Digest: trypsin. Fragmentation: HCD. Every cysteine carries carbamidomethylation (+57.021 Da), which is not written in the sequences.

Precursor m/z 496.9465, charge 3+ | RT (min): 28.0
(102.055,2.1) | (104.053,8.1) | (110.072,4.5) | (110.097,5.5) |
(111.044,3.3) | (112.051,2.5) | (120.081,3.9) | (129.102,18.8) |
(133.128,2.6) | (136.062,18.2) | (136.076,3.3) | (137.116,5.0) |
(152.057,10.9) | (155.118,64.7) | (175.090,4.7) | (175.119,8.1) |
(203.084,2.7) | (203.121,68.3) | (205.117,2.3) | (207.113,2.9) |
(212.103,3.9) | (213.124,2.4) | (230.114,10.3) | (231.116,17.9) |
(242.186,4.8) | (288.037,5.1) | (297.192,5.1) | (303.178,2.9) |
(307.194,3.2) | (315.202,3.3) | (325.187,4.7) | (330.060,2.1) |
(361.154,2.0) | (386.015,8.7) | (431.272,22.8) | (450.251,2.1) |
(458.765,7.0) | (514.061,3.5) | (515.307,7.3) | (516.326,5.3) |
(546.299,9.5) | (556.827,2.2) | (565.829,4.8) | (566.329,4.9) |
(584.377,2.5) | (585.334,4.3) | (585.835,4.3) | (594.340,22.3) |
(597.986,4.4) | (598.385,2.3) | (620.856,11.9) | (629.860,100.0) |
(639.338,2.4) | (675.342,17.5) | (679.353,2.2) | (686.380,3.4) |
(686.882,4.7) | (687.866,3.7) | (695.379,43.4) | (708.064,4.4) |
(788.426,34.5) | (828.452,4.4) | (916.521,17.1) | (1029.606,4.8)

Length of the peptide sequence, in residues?
A total of 13 residues.

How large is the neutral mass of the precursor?
Subtract 1.00728 from the m/z and multiply the result by 3: 1487.818 Da.

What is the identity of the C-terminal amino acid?
It is arginine (R).

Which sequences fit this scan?
  VMAGTLKLEDKQR (99%)

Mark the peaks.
[(102.055, "imm. E"), (104.053, "imm. M"), (175.090, "internal-MA-28"), (175.119, "y1"), (203.084, "internal-MA"), (203.121, "a2"), (212.103, "internal-AGT-18"), (230.114, "internal-AGT"), (231.116, "b2"), (242.186, "internal-LK"), (303.178, "y2"), (361.154, "internal-MAGT"), (431.272, "y3"), (450.251, "y7-17(2+)"), (458.765, "y7(2+)"), (515.307, "y8(2+)"), (546.299, "y4"), (556.827, "y9-18(2+)"), (565.829, "y9(2+)"), (566.329, "y9(2+) M+1"), (585.334, "y10-18(2+)"), (585.835, "y10-18(2+) M+1"), (594.340, "y10(2+)"), (620.856, "y11-18(2+)"), (629.860, "y11(2+)"), (675.342, "y5"), (686.380, "y12-18(2+)"), (686.882, "y12-18(2+) M+1"), (695.379, "y12(2+)"), (788.426, "y6"), (916.521, "y7"), (1029.606, "y8")]